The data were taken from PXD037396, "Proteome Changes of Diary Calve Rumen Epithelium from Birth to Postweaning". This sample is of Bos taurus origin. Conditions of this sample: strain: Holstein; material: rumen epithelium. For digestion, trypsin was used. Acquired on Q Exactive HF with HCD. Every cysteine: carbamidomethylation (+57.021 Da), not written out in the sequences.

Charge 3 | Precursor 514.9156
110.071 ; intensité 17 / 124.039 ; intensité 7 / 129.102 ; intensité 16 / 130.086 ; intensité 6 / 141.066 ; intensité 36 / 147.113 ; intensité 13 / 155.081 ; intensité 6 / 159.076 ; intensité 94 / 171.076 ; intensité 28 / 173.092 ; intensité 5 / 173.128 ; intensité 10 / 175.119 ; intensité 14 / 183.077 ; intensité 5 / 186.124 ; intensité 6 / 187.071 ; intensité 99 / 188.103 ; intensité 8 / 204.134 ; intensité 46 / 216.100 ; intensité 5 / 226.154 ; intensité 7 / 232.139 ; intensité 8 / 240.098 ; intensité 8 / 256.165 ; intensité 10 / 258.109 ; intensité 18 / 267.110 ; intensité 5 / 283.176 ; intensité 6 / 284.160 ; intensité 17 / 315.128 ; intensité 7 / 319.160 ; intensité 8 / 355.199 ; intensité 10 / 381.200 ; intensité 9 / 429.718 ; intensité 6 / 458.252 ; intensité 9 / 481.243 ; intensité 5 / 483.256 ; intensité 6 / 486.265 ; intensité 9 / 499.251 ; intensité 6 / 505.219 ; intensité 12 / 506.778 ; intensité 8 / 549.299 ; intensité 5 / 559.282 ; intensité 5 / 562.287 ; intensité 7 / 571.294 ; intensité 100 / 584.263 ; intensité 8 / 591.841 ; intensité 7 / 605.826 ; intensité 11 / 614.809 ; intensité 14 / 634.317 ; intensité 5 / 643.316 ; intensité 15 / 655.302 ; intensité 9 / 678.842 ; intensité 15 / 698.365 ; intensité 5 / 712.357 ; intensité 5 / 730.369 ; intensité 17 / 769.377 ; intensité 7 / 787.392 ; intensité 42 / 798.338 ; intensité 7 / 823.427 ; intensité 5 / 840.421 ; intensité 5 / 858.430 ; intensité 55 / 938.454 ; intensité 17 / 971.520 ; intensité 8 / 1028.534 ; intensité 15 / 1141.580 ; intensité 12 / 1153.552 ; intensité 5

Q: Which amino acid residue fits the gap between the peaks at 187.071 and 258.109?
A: The spacing comes out at 71.038. That corresponds to alanine (A), residue mass 71.037.

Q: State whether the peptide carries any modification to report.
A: Yes. To report: oxidation on P6.

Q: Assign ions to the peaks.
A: 147.113 (y1) | 204.134 (y2) | 319.160 (y3) | 505.219 (y5) | 730.369 (y7) | 787.392 (y8) | 858.430 (y9) | 429.718 (y9++) | 971.520 (y10) | 486.265 (y10++) | 1028.534 (y11) | 1141.580 (y12) | 571.294 (y12++) | 614.809 (y13++) | 643.316 (y14++) | 678.842 (y15++) | 187.071 (b2) | 258.109 (b3) | 315.128 (b4) | 129.102 (y1-H2O) | 130.086 (y1-NH3) | 186.124 (y2-H2O) | 712.357 (y7-H2O) | 769.377 (y8-H2O) | 840.421 (y9-H2O) | 562.287 (y12-H2O++) | 634.317 (y14-H2O++) | 240.098 (b3-H2O) | 159.076 (a2) | 155.081 (int. GP) | 171.076 (int. P(+15.99)G) | 226.154 (int. PK) | 283.176 (int. GPK) | 284.160 (int. P(+15.99)GI) | 355.199 (int. P(+15.99)GIA) | 584.263 (int. PKGEDG)

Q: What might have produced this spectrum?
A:
#1 GEAGSP(+15.99)GIAGPKGEDGK (0.90)

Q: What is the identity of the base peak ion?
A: m/z 571.294, ion y12++, the last 12 residues (PGIAGPKGEDGK), charge 2+.